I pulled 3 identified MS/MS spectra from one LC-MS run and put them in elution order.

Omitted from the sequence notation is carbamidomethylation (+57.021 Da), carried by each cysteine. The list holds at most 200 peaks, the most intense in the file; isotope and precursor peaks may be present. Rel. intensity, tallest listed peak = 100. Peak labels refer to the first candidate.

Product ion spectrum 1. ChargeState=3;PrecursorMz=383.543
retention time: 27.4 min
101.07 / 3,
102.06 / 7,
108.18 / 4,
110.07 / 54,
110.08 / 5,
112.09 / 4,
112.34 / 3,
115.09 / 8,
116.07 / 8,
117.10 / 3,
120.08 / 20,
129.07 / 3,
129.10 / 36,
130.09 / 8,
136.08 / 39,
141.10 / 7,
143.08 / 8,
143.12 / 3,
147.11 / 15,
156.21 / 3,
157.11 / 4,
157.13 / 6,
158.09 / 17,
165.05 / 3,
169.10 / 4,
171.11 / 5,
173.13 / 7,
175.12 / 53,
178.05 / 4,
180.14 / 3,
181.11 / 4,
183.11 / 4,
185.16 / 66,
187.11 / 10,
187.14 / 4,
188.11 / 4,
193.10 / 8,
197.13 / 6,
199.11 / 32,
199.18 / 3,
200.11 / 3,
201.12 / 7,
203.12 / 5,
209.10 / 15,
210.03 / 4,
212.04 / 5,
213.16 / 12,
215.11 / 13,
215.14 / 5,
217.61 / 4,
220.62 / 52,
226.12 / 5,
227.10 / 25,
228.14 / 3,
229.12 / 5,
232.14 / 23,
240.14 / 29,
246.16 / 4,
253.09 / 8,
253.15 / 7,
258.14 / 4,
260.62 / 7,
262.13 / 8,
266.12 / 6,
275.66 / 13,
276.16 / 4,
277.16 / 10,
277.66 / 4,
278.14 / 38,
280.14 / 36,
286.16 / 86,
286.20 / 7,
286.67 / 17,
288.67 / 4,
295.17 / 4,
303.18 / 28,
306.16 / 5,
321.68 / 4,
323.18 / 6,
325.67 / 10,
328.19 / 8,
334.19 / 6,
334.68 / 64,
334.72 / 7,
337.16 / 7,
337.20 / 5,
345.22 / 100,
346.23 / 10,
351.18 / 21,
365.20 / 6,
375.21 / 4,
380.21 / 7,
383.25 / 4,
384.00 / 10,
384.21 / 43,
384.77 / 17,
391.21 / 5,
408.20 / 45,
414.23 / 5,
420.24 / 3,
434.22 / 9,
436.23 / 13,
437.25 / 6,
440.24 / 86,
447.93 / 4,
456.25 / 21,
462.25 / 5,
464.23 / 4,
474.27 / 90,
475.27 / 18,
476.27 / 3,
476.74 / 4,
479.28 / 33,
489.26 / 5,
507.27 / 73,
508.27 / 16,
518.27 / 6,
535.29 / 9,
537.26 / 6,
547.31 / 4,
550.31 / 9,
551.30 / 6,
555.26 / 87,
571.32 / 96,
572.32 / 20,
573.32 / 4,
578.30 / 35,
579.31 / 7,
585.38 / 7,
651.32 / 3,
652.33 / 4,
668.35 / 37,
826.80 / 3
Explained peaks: 175.12: y1 +R, 232.14: y2 +G, 345.22: y3 +L, 474.27: y4 +E, 571.32: y5 +P, 286.16: y5(2+), 321.68: y6(2+) +A, 143.08: b2 +AA, 280.14: b3 +H, 351.18: b4 +A, 408.20: b5 +G, 507.27: b6 +V, 578.30: b7 +A, 157.11: y1-H2O, 158.09: y1-NH3, 215.11: y2-NH3, 328.19: y3-NH3, 456.25: y4-H2O, 277.16: y5-H2O(2+), 391.21: y8-NH3(2+), 262.13: b3-H2O, 489.26: b6-H2O, 115.09: a2, 323.18: a4, 550.31: a7, 101.07: internal-AG-CO, 129.07: internal-AG, 141.10: internal-AP-CO, 143.12: internal-VA-CO, 169.10: internal-AP, 171.11: internal-VA, 181.11: internal-AH-CO, 199.11: internal-PE-CO, 209.10: internal-AH, 227.10: internal-PE, 228.14: internal-AGV, 266.12: internal-HAG, 102.06: imm E, 110.07: imm H, 112.09: imm R-NH3, 200.11: internal-PE-CO 13C, 277.66: y5-H2O(2+) 13C, 286.67: y5(2+) 13C, 346.23: y3 13C, 475.27: y4 13C, 476.27: y4 13C2, 508.27: b6 13C, 572.32: y5 13C, 579.31: b7 13C
Candidate: AAHAGVAPELGR (99%)
Formula: C49H81N17O15 | Bonds covered: 10 of 11 | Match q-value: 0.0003

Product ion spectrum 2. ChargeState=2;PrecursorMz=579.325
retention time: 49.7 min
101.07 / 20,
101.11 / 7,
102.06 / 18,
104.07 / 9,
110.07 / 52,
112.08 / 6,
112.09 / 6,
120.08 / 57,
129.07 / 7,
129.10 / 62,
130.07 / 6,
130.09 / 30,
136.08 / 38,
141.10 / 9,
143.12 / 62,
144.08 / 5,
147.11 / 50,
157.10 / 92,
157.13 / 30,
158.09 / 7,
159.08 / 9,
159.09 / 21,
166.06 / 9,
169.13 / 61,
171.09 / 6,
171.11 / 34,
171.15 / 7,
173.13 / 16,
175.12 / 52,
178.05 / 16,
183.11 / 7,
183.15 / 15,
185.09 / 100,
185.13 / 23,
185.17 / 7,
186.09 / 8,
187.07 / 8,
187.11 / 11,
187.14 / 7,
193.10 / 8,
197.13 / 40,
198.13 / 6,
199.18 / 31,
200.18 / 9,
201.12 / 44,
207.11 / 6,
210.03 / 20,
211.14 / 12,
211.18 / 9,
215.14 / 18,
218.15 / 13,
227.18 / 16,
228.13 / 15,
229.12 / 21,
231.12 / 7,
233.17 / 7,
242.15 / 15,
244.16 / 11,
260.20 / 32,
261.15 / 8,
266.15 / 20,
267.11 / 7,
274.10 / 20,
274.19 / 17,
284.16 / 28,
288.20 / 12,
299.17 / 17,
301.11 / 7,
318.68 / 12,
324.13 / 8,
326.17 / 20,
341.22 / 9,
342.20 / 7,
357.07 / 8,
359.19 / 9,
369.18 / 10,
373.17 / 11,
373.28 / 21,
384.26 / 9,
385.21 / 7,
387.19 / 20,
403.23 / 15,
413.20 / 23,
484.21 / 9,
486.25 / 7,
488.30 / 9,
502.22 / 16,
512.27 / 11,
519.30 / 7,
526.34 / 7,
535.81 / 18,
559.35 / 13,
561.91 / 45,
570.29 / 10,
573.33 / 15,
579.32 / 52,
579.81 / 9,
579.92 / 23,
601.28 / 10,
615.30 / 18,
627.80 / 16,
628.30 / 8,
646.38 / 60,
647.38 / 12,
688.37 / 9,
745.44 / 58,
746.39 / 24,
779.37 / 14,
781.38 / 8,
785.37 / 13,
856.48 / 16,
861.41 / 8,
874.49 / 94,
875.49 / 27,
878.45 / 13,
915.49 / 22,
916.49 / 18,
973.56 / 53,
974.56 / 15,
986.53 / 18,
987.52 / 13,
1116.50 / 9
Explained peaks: 147.11: y1 +K, 260.20: y2 +L, 373.28: y3 +I, 488.30: y4 +D, 559.35: y5 +A, 646.38: y6 +S, 745.44: y7 +V, 874.49: y8 +E, 973.56: y9 +V, 535.81: y10(2+) +P, 185.09: b2 +SP, 284.16: b3 +V, 413.20: b4 +E, 512.27: b5 +V, 785.37: b8 +SAD, 129.10: y1-H2O, 130.09: y1-NH3, 856.48: y8-H2O, 266.15: b3-H2O, 157.10: a2, 385.21: a4, 274.10: internal-SAD, 326.17: internal-PVE, 342.20: internal-DIL, 373.17: internal-VSAD, 387.19: internal-EVSA, 101.11: imm K, 102.06: imm E, 647.38: y6 13C, 875.49: y8 13C
Candidate: SPVEVSADILK (99%)
Formula: C51H88N12O18 | Bonds covered: 10 of 10 | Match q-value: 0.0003

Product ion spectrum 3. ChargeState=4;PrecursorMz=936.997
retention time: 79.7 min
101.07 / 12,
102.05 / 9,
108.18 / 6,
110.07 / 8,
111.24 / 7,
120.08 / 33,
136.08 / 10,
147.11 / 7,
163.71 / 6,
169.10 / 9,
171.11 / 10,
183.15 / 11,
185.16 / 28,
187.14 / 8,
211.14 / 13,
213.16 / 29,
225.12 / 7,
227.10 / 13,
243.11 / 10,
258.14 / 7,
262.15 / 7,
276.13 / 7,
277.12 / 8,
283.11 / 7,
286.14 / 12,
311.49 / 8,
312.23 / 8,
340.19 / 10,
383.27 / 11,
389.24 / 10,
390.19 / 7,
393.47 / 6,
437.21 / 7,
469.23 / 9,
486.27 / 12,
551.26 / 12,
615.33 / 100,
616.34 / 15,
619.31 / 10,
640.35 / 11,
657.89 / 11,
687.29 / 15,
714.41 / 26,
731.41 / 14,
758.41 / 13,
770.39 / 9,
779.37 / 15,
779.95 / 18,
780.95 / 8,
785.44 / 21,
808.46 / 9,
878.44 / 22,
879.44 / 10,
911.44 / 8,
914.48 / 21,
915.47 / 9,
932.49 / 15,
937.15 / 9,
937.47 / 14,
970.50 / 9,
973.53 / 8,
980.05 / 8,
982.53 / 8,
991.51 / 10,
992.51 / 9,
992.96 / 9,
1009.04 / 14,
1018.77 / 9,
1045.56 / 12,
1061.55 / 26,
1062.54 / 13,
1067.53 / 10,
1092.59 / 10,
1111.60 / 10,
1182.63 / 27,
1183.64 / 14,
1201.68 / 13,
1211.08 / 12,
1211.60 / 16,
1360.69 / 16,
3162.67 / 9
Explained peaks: 147.11: y1 +K, 389.24: y3 +LE, 615.33: y5 +PE, 785.44: y7 +AV, 914.48: y8 +E, 1061.55: y9 +F, 1360.69: y12 +ADL, 213.16: b2 +VI, 312.23: b3 +V, 383.27: b4 +A, 1111.60: b10, 1182.63: b11 +A, 640.35: b12(2+) +P, 258.14: y2-H2O, 185.16: a2, 932.49: precursor-H2O(4+), 169.10: internal-AP, 171.11: internal-VA, 183.15: internal-PI-CO, 211.14: internal-PI, 227.10: internal-PE, 276.13: internal-FQ, 277.12: internal-FE, 286.14: internal-VAD, 340.19: internal-PEL, 469.23: internal-PELE, 486.27: internal-PIFQ, 101.07: imm Q, 102.05: imm E, 120.08: imm F, 136.08: imm Y, 616.34: y5 13C, 1062.54: y9 13C, 1183.64: b11 13C
Candidate: VIVAINKDEEAPIFQVADYGLVADLFEAVPELEK (90%)
Formula: C173H270N38O54 | Bonds covered: 13 of 33 | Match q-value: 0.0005

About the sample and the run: The protease used was trypsin.